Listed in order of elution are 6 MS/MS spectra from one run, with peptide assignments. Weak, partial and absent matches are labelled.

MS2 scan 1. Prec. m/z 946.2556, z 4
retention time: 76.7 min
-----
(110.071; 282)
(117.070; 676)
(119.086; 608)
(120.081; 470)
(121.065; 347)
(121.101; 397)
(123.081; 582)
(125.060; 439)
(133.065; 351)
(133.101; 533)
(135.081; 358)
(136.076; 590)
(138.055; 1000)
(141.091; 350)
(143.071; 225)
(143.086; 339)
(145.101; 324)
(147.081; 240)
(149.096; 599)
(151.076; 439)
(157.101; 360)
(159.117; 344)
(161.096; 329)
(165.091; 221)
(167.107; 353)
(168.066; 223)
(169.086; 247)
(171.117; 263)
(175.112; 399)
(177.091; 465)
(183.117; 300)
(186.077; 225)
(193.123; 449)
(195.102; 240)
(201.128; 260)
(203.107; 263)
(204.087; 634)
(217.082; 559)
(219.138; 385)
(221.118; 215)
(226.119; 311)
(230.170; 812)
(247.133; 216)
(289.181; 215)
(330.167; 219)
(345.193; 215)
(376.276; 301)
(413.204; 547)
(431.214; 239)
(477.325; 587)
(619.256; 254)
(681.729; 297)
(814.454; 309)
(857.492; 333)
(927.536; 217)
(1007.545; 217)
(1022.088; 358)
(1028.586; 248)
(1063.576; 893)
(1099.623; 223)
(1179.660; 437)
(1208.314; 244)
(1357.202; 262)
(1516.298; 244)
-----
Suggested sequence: TDITYPAGFMDVISIDK(tmt)TGENFRLIYDTK(tmt) (prob. 90%)
Explained peaks:
-----
(110.071; 282) ?
(117.070; 676) ?
(119.086; 608) ?
(120.081; 470) imm. F
(121.065; 347) ?
(121.101; 397) ?
(123.081; 582) ?
(125.060; 439) ?
(133.065; 351) ?
(133.101; 533) ?
(135.081; 358) ?
(136.076; 590) imm. Y
(138.055; 1000) ?
(141.091; 350) ?
(143.071; 225) ?
(143.086; 339) ?
(145.101; 324) ?
(147.081; 240) ?
(149.096; 599) ?
(151.076; 439) ?
(157.101; 360) ?
(159.117; 344) ?
(161.096; 329) ?
(165.091; 221) ?
(167.107; 353) ?
(168.066; 223) ?
(169.086; 247) ?
(171.117; 263) ?
(175.112; 399) ?
(177.091; 465) ?
(183.117; 300) ?
(186.077; 225) ?
(193.123; 449) ?
(195.102; 240) ?
(201.128; 260) ?
(203.107; 263) ?
(204.087; 634) ?
(217.082; 559) b2
(219.138; 385) ?
(221.118; 215) ?
(226.119; 311) internal PAG
(230.170; 812) tag ion
(247.133; 216) ?
(289.181; 215) ?
(330.167; 219) b3
(345.193; 215) ?
(376.276; 301) y1
(413.204; 547) b4-H2O
(431.214; 239) b4
(477.325; 587) y2
(619.256; 254) internal PAGFMD
(681.729; 297) y13+++
(814.454; 309) ?
(857.492; 333) y18+++
(927.536; 217) ?
(1007.545; 217) y22+++
(1022.088; 358) y13++
(1028.586; 248) ?
(1063.576; 893) y24+++
(1099.623; 223) ?
(1179.660; 437) y16++
(1208.314; 244) ?
(1357.202; 262) ?
(1516.298; 244) ?
-----

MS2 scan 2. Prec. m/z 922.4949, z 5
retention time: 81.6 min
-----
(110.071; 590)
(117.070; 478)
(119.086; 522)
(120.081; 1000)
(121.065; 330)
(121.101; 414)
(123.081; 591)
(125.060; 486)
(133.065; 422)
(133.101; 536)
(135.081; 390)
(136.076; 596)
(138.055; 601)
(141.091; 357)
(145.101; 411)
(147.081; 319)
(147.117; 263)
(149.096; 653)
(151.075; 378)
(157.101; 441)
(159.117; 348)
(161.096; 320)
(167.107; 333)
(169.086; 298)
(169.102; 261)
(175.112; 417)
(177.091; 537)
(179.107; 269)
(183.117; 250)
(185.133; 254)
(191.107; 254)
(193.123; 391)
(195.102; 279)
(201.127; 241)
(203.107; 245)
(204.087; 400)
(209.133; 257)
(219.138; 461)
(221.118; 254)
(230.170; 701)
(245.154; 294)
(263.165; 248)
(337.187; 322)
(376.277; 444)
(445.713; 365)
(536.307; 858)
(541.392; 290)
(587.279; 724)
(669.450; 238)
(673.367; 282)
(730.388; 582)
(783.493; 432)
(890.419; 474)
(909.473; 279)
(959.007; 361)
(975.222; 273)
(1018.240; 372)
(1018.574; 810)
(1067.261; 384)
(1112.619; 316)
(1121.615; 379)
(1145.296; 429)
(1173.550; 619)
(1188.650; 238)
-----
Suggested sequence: (tmt)-VLVGANFEEVAFDEK(tmt)K(tmt)NVFVEFYAPWC(cam)GHC(cam)K(tmt) picked at isotope +2 (prob. 75%) or (tmt)-VLVGANFEEVAFDEK(tmt)K(tmt)N(deam)VFVEFYAPWC(cam)GHC(cam)K(tmt) picked at isotope +1 (prob. 15%)
Explained peaks for the leading candidate:
-----
(110.071; 590) imm. H
(117.070; 478) ?
(119.086; 522) ?
(120.081; 1000) imm. F
(121.065; 330) ?
(121.101; 414) ?
(123.081; 591) ?
(125.060; 486) ?
(133.065; 422) ?
(133.101; 536) ?
(135.081; 390) ?
(136.076; 596) imm. Y
(138.055; 601) ?
(141.091; 357) ?
(145.101; 411) ?
(147.081; 319) ?
(147.117; 263) ?
(149.096; 653) ?
(151.075; 378) ?
(157.101; 441) ?
(159.117; 348) ?
(161.096; 320) ?
(167.107; 333) ?
(169.086; 298) ?
(169.102; 261) ?
(175.112; 417) ?
(177.091; 537) ?
(179.107; 269) ?
(183.117; 250) ?
(185.133; 254) ?
(191.107; 254) ?
(193.123; 391) ?
(195.102; 279) ?
(201.127; 241) ?
(203.107; 245) ?
(204.087; 400) ?
(209.133; 257) ?
(219.138; 461) ?
(221.118; 254) ?
(230.170; 701) tag ion
(245.154; 294) ?
(263.165; 248) ?
(337.187; 322) y3++
(376.277; 444) y1
(445.713; 365) y5++
(536.307; 858) y2
(541.392; 290) b3
(587.279; 724) y7++
(669.450; 238) b5
(673.367; 282) y3
(730.388; 582) y4
(783.493; 432) b6
(890.419; 474) y5
(909.473; 279) ?
(959.007; 361) ?
(975.222; 273) b20+++
(1018.240; 372) b21+++
(1018.574; 810) b21+++ iso1
(1067.261; 384) b22+++
(1112.619; 316) ?
(1121.615; 379) b23+++
(1145.296; 429) b24+++
(1173.550; 619) y7
(1188.650; 238) b9
-----

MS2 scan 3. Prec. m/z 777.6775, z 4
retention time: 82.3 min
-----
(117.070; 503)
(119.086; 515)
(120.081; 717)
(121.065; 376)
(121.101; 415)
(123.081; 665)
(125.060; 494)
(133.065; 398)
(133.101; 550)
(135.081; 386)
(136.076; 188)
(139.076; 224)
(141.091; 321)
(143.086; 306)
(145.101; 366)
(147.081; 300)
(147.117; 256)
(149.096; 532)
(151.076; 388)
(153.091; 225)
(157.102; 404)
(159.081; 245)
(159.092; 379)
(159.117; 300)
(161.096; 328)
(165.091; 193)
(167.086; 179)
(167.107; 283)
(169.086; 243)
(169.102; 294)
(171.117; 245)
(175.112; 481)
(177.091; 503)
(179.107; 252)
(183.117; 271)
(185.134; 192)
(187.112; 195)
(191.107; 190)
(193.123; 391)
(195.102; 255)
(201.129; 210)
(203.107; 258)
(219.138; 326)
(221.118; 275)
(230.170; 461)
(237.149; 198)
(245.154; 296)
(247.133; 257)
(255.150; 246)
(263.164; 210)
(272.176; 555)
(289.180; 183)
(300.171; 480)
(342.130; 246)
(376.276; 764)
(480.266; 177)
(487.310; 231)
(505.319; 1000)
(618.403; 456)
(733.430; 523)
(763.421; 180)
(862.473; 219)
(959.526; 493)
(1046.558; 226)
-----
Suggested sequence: WLLAAAGVEFEEK(tmt)FIQSPEDLEK(tmt) (prob. 90%)
Explained peaks:
-----
(117.070; 503) ?
(119.086; 515) ?
(120.081; 717) imm. F
(121.065; 376) ?
(121.101; 415) ?
(123.081; 665) ?
(125.060; 494) ?
(133.065; 398) ?
(133.101; 550) ?
(135.081; 386) ?
(136.076; 188) ?
(139.076; 224) ?
(141.091; 321) ?
(143.086; 306) ?
(145.101; 366) ?
(147.081; 300) ?
(147.117; 256) ?
(149.096; 532) ?
(151.076; 388) ?
(153.091; 225) ?
(157.102; 404) ?
(159.081; 245) ?
(159.092; 379) imm. W
(159.117; 300) ?
(161.096; 328) ?
(165.091; 193) ?
(167.086; 179) ?
(167.107; 283) ?
(169.086; 243) ?
(169.102; 294) ?
(171.117; 245) ?
(175.112; 481) ?
(177.091; 503) ?
(179.107; 252) ?
(183.117; 271) ?
(185.134; 192) ?
(187.112; 195) ?
(191.107; 190) ?
(193.123; 391) ?
(195.102; 255) ?
(201.129; 210) ?
(203.107; 258) ?
(219.138; 326) ?
(221.118; 275) ?
(230.170; 461) tag ion
(237.149; 198) ?
(245.154; 296) ?
(247.133; 257) ?
(255.150; 246) ?
(263.164; 210) ?
(272.176; 555) a2
(289.180; 183) ?
(300.171; 480) b2
(342.130; 246) internal PED
(376.276; 764) y1
(480.266; 177) y6++
(487.310; 231) y2-H2O
(505.319; 1000) y2
(618.403; 456) y3
(733.430; 523) y4
(763.421; 180) internal FEEK(tmt)
(862.473; 219) y5
(959.526; 493) y6
(1046.558; 226) y7
-----

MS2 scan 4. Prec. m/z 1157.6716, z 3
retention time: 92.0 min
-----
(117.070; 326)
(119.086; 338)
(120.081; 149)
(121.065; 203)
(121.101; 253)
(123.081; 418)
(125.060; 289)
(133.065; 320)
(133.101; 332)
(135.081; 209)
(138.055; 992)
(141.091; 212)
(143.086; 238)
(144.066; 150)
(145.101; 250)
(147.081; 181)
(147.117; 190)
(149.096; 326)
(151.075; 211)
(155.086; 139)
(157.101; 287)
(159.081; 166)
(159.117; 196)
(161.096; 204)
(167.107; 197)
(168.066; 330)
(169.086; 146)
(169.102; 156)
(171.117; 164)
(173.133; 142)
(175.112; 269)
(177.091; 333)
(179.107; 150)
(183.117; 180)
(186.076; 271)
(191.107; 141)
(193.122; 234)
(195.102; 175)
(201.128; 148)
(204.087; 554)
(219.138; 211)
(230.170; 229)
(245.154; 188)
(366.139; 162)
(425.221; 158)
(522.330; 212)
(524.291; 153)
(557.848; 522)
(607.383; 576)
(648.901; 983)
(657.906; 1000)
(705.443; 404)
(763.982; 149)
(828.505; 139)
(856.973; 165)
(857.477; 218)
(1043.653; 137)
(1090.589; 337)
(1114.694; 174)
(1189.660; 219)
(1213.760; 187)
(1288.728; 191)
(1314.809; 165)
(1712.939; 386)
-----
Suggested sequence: (tmt)-K(tmt)EVVEAVTIVETPPMVVVGIVGYVETPR picked at isotope +2 (prob. 90%)
Explained peaks:
-----
(117.070; 326) ?
(119.086; 338) ?
(120.081; 149) ?
(121.065; 203) ?
(121.101; 253) ?
(123.081; 418) ?
(125.060; 289) ?
(133.065; 320) ?
(133.101; 332) ?
(135.081; 209) ?
(138.055; 992) ?
(141.091; 212) ?
(143.086; 238) ?
(144.066; 150) ?
(145.101; 250) ?
(147.081; 181) ?
(147.117; 190) ?
(149.096; 326) ?
(151.075; 211) ?
(155.086; 139) ?
(157.101; 287) ?
(159.081; 166) ?
(159.117; 196) ?
(161.096; 204) ?
(167.107; 197) ?
(168.066; 330) ?
(169.086; 146) ?
(169.102; 156) ?
(171.117; 164) ?
(173.133; 142) ?
(175.112; 269) ?
(177.091; 333) ?
(179.107; 150) ?
(183.117; 180) ?
(186.076; 271) ?
(191.107; 141) ?
(193.122; 234) ?
(195.102; 175) ?
(201.128; 148) ?
(204.087; 554) ?
(219.138; 211) ?
(230.170; 229) tag ion
(245.154; 188) ?
(366.139; 162) ?
(425.221; 158) internal PPMV
(522.330; 212) b5++
(524.291; 153) internal PPMVV
(557.848; 522) b6++
(607.383; 576) b7++
(648.901; 983) b8-H2O++
(657.906; 1000) b8++
(705.443; 404) b9-H2O++
(763.982; 149) b10++
(828.505; 139) b11++
(856.973; 165) y16++
(857.477; 218) y16++ iso1
(1043.653; 137) b5
(1090.589; 337) y10
(1114.694; 174) b6
(1189.660; 219) y11
(1213.760; 187) b7
(1288.728; 191) y12
(1314.809; 165) b8
(1712.939; 386) y16
-----

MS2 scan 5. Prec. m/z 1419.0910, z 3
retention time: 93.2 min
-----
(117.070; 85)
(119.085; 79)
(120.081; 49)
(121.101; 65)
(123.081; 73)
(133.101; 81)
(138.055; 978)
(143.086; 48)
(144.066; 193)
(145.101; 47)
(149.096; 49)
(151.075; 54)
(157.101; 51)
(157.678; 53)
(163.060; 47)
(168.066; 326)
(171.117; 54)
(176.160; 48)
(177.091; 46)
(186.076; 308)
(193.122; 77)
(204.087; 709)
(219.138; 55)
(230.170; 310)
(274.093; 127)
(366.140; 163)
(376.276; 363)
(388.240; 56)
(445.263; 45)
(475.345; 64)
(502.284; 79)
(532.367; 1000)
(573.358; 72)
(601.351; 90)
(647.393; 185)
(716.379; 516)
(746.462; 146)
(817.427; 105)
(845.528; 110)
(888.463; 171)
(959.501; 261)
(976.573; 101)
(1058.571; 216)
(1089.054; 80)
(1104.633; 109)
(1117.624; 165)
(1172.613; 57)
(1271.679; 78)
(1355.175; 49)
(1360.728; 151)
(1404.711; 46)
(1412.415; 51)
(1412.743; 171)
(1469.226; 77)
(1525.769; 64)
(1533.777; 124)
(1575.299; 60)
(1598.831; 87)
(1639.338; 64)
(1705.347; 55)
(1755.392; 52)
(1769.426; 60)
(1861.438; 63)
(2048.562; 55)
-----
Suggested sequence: (tmt)-GTGGVDTAAVGGVFDVSNADRLGFSEVELVQMVVDGVK(tmt) picked at isotope +2 (prob. 99%)
Explained peaks:
-----
(117.070; 85) ?
(119.085; 79) ?
(120.081; 49) imm. F
(121.101; 65) ?
(123.081; 73) ?
(133.101; 81) ?
(138.055; 978) ?
(143.086; 48) ?
(144.066; 193) ?
(145.101; 47) ?
(149.096; 49) ?
(151.075; 54) ?
(157.101; 51) ?
(157.678; 53) ?
(163.060; 47) ?
(168.066; 326) ?
(171.117; 54) ?
(176.160; 48) ?
(177.091; 46) ?
(186.076; 308) ?
(193.122; 77) ?
(204.087; 709) ?
(219.138; 55) ?
(230.170; 310) tag ion
(274.093; 127) ?
(366.140; 163) ?
(376.276; 363) y1
(388.240; 56) b2
(445.263; 45) b3
(475.345; 64) y2
(502.284; 79) b4
(532.367; 1000) y3
(573.358; 72) a5
(601.351; 90) b5
(647.393; 185) y4
(716.379; 516) b6
(746.462; 146) y5
(817.427; 105) b7
(845.528; 110) y6
(888.463; 171) b8
(959.501; 261) b9
(976.573; 101) y7
(1058.571; 216) b10
(1089.054; 80) ?
(1104.633; 109) y8
(1117.624; 165) y18++
(1172.613; 57) b12
(1271.679; 78) b13
(1355.175; 49) b26++
(1360.728; 151) y23++
(1404.711; 46) b27++
(1412.415; 51) parent-H2O+++
(1412.743; 171) parent-NH3+++
(1469.226; 77) b28++
(1525.769; 64) b29++
(1533.777; 124) b15
(1575.299; 60) b30++
(1598.831; 87) ?
(1639.338; 64) b31++
(1705.347; 55) ?
(1755.392; 52) ?
(1769.426; 60) y32++
(1861.438; 63) b35++
(2048.562; 55) ?
-----

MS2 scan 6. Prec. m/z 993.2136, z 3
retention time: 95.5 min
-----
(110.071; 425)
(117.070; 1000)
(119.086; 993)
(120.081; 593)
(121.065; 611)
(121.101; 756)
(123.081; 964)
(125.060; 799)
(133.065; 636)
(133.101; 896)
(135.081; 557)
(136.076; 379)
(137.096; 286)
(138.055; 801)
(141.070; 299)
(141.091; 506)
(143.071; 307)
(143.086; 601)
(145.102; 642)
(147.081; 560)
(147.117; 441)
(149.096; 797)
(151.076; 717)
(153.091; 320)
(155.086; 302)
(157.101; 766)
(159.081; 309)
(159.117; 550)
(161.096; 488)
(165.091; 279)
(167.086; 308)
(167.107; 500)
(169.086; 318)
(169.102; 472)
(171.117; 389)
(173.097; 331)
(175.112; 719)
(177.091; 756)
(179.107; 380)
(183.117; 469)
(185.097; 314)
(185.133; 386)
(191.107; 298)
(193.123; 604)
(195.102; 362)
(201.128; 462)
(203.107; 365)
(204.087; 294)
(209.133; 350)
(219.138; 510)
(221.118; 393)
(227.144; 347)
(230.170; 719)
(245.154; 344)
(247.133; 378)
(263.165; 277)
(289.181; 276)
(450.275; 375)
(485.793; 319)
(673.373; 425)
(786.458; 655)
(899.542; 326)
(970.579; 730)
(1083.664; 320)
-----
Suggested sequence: (tmt)-SLQDIIAILGMDELSEEDK(tmt)LTVS (prob. 60%)
Explained peaks:
-----
(110.071; 425) ?
(117.070; 1000) ?
(119.086; 993) ?
(120.081; 593) ?
(121.065; 611) ?
(121.101; 756) ?
(123.081; 964) ?
(125.060; 799) ?
(133.065; 636) ?
(133.101; 896) ?
(135.081; 557) ?
(136.076; 379) ?
(137.096; 286) ?
(138.055; 801) ?
(141.070; 299) ?
(141.091; 506) ?
(143.071; 307) ?
(143.086; 601) ?
(145.102; 642) ?
(147.081; 560) ?
(147.117; 441) ?
(149.096; 797) ?
(151.076; 717) ?
(153.091; 320) ?
(155.086; 302) ?
(157.101; 766) ?
(159.081; 309) ?
(159.117; 550) ?
(161.096; 488) ?
(165.091; 279) ?
(167.086; 308) ?
(167.107; 500) ?
(169.086; 318) ?
(169.102; 472) ?
(171.117; 389) ?
(173.097; 331) ?
(175.112; 719) ?
(177.091; 756) ?
(179.107; 380) ?
(183.117; 469) ?
(185.097; 314) ?
(185.133; 386) ?
(191.107; 298) ?
(193.123; 604) ?
(195.102; 362) ?
(201.128; 462) ?
(203.107; 365) ?
(204.087; 294) ?
(209.133; 350) ?
(219.138; 510) ?
(221.118; 393) ?
(227.144; 347) ?
(230.170; 719) tag ion
(245.154; 344) ?
(247.133; 378) ?
(263.165; 277) ?
(289.181; 276) ?
(450.275; 375) ?
(485.793; 319) ?
(673.373; 425) b4
(786.458; 655) b5
(899.542; 326) b6
(970.579; 730) b7
(1083.664; 320) b8
-----

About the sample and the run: Sample: Mus musculus. Peptides were generated by digestion with trypsin. Spectra were acquired by HCD fragmentation; the instrument was Orbitrap Exploris 240.